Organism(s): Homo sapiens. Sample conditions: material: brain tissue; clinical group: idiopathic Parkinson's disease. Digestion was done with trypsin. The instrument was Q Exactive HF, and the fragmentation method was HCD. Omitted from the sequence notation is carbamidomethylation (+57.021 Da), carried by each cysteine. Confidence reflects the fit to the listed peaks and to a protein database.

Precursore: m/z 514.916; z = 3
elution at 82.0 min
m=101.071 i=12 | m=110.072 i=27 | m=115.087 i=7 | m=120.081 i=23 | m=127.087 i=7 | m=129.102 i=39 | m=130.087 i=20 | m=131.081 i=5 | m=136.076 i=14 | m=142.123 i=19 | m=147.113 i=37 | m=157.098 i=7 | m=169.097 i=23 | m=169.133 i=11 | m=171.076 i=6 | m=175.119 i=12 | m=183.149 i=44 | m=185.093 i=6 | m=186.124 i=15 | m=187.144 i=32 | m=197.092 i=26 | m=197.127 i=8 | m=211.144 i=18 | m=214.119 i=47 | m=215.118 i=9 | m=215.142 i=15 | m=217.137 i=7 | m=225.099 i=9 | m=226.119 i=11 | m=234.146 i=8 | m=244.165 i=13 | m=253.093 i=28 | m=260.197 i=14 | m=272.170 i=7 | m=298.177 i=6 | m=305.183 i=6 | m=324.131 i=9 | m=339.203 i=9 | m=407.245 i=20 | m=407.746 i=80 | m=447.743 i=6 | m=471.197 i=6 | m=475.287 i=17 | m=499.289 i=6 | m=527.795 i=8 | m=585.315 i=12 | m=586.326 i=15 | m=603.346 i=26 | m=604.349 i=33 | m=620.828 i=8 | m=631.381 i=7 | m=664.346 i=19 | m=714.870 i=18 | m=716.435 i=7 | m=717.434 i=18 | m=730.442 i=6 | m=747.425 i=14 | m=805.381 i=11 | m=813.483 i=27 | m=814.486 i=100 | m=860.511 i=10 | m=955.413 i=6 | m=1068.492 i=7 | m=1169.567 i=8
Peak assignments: 147.113 is y1, 244.165 is y2, 253.093 is b2, 324.131 is b3, 471.197 is b4, 129.102 is y1-H2O, 130.087 is y1-NH3, 225.099 is a2, 101.071 is immonium Q, 110.072 is immonium H, 120.081 is immonium F
ID: DHAFLQFHN[Deamidated]STPK
Confidence: tentative, 45%
Not ruled out: DHAFLQ[Deamidated]FHNSTPK [doubtful, 10%]; other [tentative, 45%]
Positional isomers that this scan does not fully resolve.
Precursor neutral mass: 1541.726 Da